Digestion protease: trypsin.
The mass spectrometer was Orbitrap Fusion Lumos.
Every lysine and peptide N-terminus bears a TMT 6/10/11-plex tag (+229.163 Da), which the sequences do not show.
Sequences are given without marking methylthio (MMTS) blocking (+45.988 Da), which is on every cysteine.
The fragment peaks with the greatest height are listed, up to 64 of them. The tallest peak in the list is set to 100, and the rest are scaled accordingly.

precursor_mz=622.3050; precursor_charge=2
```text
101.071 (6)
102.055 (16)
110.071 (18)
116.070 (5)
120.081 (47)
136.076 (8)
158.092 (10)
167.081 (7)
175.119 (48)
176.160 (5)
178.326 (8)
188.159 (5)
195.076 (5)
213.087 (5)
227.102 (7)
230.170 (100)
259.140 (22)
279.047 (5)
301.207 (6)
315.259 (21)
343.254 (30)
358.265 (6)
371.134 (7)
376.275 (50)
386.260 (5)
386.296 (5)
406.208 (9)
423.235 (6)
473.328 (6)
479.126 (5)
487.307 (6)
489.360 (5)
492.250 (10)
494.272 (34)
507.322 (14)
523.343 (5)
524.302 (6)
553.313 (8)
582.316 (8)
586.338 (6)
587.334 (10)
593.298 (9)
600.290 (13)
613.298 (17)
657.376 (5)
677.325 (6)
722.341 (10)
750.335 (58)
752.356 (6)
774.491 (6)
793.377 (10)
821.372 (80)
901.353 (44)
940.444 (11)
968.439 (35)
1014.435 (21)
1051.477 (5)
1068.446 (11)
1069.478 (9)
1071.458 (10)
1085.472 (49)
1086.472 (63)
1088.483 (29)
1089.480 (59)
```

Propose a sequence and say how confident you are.
1. ICEEAFTR 0.99

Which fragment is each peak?
230.170 is tag ion | 821.372 is b5 | 750.335 is b4 | 175.119 is y1 | 120.081 is Imm-F | 901.353 is y7 | 968.439 is b6 | 494.272 is y4 | 343.254 is b1 | 259.140 is y2-NH3 | 315.259 is a1 | 613.298 is parent-H2O++ | 102.055 is Imm-E | 940.444 is a6 | 793.377 is a5 | 492.250 is b2 | 158.092 is y1-NH3 | 722.341 is a4 | 406.208 is y3-NH3 | 1069.478 is b7 | 593.298 is a3 | 423.235 is y3 | 752.356 is y6 | 279.047 is internal CE | 1051.477 is b7-H2O | 479.126 is internal CEEA

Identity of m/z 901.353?
The peak at m/z 901.353 is assigned to y7, which represents the last 7 residues (CEEAFTR), charge 1+.